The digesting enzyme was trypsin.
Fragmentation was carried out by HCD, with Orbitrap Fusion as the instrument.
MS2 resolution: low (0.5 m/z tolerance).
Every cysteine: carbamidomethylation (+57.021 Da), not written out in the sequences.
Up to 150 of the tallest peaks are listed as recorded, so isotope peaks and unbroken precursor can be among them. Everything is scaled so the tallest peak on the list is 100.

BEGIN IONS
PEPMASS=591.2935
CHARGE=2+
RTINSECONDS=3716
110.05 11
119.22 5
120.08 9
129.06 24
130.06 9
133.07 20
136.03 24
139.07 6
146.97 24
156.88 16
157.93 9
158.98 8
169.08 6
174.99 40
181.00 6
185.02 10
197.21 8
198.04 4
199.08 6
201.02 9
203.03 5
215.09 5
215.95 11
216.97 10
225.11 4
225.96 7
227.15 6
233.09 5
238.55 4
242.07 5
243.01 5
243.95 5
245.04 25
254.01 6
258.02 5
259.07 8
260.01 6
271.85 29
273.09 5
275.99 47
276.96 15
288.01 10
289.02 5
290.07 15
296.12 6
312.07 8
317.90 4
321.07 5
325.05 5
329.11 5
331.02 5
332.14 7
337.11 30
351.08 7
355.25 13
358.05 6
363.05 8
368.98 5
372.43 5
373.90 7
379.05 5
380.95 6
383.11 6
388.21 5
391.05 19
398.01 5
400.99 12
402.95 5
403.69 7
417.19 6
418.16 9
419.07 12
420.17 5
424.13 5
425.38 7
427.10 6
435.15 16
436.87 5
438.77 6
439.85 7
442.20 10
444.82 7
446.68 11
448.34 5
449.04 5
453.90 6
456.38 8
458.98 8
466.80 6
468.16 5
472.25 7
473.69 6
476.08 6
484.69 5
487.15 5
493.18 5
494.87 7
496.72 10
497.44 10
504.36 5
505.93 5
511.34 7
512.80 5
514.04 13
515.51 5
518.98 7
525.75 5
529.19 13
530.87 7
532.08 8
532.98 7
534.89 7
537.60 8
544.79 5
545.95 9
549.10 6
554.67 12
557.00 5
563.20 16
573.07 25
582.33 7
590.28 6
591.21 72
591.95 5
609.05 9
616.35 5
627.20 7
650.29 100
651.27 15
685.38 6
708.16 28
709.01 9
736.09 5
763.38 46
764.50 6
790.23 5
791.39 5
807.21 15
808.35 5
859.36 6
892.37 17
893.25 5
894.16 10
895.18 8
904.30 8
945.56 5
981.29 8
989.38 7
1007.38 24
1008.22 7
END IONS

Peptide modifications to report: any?
None.

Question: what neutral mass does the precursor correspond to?
1180.572 Da, calculated as (m/z − 1.00728) × 2.

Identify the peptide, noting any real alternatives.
{"SSDEISQFLR": 0.99}

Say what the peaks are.
imm(F) 120.08
a2 146.97
b2-H2O 156.88
y1 or b2 174.99
y2 288.01
b3 290.07
a4 391.05
b4-H2O 400.99
y3-H2O 417.19
y3-NH3 418.16
b4 419.07
b4 isotope 420.17
y3 435.15
y7²⁺ 446.68
b5-H2O 514.04
b5 532.08
y4 563.20
y5 650.29
y5 isotope 651.27
y6 763.38
y6 isotope 764.50
y7 892.37
y7 isotope 893.25
b8 894.16
b8 isotope 895.18
y8 or b9 1007.38

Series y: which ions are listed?
y2, y3, y4, y5, y6 and y7.

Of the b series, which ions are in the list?
b3, b4, b5 and b8.

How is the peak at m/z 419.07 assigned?
m/z 419.07 represents b4, namely the first 4 residues (SSDE), charge 1+.